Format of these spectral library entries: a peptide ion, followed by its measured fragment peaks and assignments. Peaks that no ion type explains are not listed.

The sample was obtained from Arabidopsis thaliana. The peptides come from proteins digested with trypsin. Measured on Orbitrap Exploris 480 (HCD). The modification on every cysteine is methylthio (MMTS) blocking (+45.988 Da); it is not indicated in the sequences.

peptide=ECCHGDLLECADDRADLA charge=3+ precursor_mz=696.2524
203.140 15 y2
243.135 30 int LE
336.069 15 int CAD
458.202 19 int ADDR
537.112 14 a4
545.305 21 y5
565.104 18 b4
660.331 86 y6
719.146 30 b6-H2O
737.153 58 b6
775.358 100 y7
822.242 19 a7
832.227 33 b7-H2O
846.396 71 y8
850.238 87 b7
963.314 67 b8
995.395 82 y9
1092.367 32 b9
1124.446 29 y10
Certainty: high